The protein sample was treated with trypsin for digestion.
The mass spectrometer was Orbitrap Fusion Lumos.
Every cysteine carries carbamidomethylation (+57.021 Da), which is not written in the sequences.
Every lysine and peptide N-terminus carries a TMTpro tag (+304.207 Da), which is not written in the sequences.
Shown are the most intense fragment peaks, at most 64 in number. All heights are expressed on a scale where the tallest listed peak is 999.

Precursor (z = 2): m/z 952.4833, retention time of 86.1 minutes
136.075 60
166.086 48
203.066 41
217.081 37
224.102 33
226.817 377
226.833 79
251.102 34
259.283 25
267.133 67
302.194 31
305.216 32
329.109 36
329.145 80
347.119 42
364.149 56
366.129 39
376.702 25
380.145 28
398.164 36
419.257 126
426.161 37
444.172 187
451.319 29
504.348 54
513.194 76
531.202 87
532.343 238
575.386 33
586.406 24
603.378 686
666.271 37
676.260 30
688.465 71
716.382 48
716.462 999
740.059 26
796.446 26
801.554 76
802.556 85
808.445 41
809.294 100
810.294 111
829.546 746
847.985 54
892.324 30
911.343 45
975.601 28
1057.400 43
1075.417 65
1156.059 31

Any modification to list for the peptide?
None to report.

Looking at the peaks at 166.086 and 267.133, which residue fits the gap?
Gap: 101.047 | Match: threonine (T) | Residue mass: 101.048

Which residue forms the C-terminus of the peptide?
Phenylalanine, symbol F.

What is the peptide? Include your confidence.
NLALLPSGSDSYDTF
Confidence: confident

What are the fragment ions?
  166.086 y1
  267.133 y2
  1075.417 y10
  419.257 b1
  532.343 b2
  603.378 b3
  716.462 b4
  829.546 b5
  364.149 y3-H2O
  504.348 a2
  575.386 a3
  688.465 a4
  801.554 a5
  203.066 internal-SD
  217.081 internal-DT
  251.102 internal-SY
  329.145 internal-PSGS
  347.119 internal-SGSD
  366.129 internal-DSY
  380.145 internal-YDT
  444.172 internal-PSGSD
  531.202 internal-PSGSDS
  136.075 immonium Y
  305.216 cleaved tag

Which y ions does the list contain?
y1, y2 and y10.